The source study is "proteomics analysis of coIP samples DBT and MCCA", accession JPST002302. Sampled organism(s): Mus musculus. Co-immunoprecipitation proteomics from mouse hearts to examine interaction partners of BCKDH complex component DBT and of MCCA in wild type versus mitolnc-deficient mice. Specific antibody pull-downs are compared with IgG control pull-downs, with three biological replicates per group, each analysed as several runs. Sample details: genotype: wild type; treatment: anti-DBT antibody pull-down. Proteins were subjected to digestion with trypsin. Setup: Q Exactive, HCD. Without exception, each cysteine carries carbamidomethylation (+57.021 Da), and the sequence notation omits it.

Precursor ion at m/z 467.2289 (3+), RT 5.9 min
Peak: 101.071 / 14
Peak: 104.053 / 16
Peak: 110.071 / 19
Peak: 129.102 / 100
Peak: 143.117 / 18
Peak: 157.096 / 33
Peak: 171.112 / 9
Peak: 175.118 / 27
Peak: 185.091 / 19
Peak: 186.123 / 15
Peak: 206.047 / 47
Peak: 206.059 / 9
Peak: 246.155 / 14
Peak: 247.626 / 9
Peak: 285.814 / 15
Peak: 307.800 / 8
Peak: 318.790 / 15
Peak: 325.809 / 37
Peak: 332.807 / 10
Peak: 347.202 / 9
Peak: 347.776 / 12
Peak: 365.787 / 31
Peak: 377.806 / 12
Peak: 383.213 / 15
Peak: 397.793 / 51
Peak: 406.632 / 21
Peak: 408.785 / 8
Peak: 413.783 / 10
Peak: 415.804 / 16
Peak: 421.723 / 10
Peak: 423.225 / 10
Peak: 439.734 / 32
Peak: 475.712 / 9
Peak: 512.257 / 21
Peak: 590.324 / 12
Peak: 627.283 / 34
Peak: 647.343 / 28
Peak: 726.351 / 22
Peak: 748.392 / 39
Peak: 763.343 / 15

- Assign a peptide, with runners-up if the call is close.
  GKQTMQVDEHAR (confident)

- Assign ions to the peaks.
  - imm. Q, 101.07
- imm. M, 104.05
- imm. H, 110.07
- y1+, 175.12
- b2+, 186.12
- y2+, 246.16
- y4-H2O++, 247.63
- y3+, 383.21
- y4+, 512.26
- y5+, 627.28
- y6+, 726.35

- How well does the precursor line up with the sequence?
  m/z (calc) = 467.2297; error = -1.8 ppm.